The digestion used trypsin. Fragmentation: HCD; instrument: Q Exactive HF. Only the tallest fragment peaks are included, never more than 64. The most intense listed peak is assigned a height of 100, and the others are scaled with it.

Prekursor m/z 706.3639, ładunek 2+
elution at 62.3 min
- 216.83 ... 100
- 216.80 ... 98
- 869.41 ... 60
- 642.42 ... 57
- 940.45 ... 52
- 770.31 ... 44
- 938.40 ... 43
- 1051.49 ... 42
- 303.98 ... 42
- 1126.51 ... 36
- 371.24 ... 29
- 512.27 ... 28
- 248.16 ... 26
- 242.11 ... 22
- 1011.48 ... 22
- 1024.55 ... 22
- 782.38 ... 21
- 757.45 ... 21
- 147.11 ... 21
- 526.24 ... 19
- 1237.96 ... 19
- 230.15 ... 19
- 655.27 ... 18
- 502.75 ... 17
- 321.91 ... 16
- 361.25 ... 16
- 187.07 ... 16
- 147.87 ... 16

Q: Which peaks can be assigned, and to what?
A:
147.11 → y1 +K
248.16 → y2 +T
361.25 → y3 +L
642.42 → y6 +PAL
757.45 → y7 +D
512.27 → y9++ +HE
242.11 → b2 +(ac)-AQ
526.24 → b4 +FH
655.27 → b5 +E
770.31 → b6 +D
938.40 → b8 +PA
1051.49 → b9 +L
230.15 → y2-H2O

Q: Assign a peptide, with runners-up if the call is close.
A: (ac)-AQFHEDPALLTK - 99%

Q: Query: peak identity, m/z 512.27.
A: m/z 512.27 is assigned as y9++, that is, the last 9 residues (HEDPALLTK), charge 2+.